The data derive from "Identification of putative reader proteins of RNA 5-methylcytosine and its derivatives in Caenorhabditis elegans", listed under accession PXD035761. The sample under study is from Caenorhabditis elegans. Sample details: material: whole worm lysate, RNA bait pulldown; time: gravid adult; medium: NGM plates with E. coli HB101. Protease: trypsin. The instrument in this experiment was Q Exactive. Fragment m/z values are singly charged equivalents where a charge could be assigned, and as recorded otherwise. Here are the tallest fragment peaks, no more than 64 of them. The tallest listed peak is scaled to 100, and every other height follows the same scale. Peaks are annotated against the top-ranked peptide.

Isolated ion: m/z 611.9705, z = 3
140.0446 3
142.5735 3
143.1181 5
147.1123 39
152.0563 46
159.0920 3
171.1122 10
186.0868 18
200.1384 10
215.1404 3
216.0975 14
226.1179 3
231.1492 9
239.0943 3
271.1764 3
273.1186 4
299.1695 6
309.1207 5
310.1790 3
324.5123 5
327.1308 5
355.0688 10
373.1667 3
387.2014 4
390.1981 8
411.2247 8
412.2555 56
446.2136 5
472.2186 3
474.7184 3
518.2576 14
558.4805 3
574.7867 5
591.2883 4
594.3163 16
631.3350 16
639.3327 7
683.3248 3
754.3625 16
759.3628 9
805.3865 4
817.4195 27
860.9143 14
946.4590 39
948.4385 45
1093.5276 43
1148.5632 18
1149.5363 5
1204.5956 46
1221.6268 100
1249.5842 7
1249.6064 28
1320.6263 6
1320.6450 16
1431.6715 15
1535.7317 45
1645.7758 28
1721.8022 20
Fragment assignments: y1 +K (147.1123); y2 +Y (310.1790); y3 +T (411.2247); y5 +VE (639.3327); y6 +D (754.3625); y7++ +H (446.2136); y8 +G (948.4385); y8++ (474.7184); y10 +SL (1148.5632); y10++ (574.7867); y11 +T (1249.6064); y12 +A (1320.6450); y14 +SQ (1535.7317); y16++ +GQ (860.9143); b2 +LG (171.1122); b3 +Q (299.1695); y13-NH3 (1431.6715); y14-H2O++ (759.3628); y15-H2O (1645.7758); a2 (143.1181); a3 (271.1764); internal GQS (273.1186)
Best match: LGQSQATSLGHDVETYK
Confidence: secure
Modified residues: none; Calculated mass: 1832.8905 Da; Bond coverage: 13 of 16; Protein: transketolase (tkt-1, O17759); Protein positions: 183-199; Protein's organism: Caenorhabditis elegans; Residues the ladder does not order: S4-Q5, S8-L9, V13-E14